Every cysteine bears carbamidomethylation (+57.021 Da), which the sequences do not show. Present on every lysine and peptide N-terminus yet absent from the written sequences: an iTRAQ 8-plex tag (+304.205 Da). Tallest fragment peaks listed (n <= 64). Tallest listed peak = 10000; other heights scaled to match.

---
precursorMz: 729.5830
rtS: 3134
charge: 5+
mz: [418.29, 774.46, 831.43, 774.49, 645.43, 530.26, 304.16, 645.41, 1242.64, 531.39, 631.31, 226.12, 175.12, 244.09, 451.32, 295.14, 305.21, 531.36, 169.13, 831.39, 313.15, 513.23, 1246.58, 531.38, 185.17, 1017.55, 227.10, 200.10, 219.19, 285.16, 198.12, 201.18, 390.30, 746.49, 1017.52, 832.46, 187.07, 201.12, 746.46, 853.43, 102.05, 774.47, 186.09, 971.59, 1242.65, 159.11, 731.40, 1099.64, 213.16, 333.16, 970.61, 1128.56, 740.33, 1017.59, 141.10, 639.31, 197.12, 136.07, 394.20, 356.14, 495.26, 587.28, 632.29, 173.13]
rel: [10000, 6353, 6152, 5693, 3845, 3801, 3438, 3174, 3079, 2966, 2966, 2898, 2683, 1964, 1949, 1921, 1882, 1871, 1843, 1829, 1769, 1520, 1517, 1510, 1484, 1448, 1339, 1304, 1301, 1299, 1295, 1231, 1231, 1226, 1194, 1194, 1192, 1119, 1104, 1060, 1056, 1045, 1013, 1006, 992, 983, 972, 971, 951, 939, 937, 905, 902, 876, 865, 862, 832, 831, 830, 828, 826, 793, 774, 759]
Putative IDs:
  LINEPVEGGEGNLFGQLAAGMPQSVTVTPEER, 0.90
Molecular formula: C151[13C]7H255N42[15N]O53S
Mass error: +7.7 ppm
Share of listed intensity explained: 48%
Bond coverage: 12 of 31
Observed mass: 3642.879 Da
Labelled peaks:
| m/z | ion |
|---|---|
| 175.12 | y1 |
| 304.16 | y2 |
| 530.26 | y4 |
| 631.31 | y5 |
| 831.43 | y7 |
| 1017.52 | y9 |
| 1242.64 | y11 |
| 418.29 | b1 |
| 531.38 | b2 |
| 645.43 | b3 |
| 774.47 | b4 |
| 1099.64 | b7 |
| 513.23 | y4-17 |
| 1128.56 | y10-17 |
| 390.30 | a1 |
| 200.10 | internal-AAG |
| 244.09 | internal-EGG |
| 285.16 | internal-GNL |
| 295.14 | internal-PQS-18 |
| 313.15 | internal-PQS |
| 333.16 | internal-FGQ |
| 102.05 | imm E |
| 305.21 | whole tag |

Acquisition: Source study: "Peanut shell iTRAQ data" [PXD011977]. Organism: Arachis hypogaea. Recorded for this sample: run type: fraction series; material: shell; extract: high-pH reversed-phase peptide fraction; itraq channels: mixed treatment conditions. Protease used: trypsin. Spectra from TripleTOF 5600.